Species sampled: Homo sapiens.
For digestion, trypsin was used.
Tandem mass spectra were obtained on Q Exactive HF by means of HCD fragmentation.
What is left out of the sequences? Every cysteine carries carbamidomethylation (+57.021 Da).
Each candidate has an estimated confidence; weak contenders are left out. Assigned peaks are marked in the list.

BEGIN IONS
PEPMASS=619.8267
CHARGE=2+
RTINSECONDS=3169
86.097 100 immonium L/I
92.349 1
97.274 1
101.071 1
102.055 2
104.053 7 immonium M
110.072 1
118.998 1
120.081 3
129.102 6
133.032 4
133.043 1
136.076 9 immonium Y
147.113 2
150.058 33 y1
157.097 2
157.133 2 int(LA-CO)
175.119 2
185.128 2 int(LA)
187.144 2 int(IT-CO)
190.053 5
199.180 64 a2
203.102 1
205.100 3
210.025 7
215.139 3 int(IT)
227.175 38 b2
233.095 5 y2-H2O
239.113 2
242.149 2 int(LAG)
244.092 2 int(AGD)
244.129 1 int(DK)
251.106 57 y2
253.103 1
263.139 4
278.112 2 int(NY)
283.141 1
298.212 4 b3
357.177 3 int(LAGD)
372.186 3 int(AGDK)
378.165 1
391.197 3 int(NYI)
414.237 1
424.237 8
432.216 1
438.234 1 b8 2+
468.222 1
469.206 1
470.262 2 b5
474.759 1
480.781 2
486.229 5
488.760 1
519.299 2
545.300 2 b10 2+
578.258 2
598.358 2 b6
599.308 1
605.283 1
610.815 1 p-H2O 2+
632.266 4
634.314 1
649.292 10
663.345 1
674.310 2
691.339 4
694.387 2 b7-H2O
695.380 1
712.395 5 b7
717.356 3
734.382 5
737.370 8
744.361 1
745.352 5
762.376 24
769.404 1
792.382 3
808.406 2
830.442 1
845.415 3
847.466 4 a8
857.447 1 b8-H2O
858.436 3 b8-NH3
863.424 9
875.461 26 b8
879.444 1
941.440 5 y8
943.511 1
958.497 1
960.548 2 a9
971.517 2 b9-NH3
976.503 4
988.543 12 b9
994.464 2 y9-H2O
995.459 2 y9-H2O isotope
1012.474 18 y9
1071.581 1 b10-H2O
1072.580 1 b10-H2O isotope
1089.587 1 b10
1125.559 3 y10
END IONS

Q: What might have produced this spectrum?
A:
- ILAGDKNYITM	0.99

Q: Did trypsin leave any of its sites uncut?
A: Yes, 1; the enzyme did not cut after K6.

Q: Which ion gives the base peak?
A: m/z 86.097 is immonium L/I: the immonium ion of leucine or isoleucine.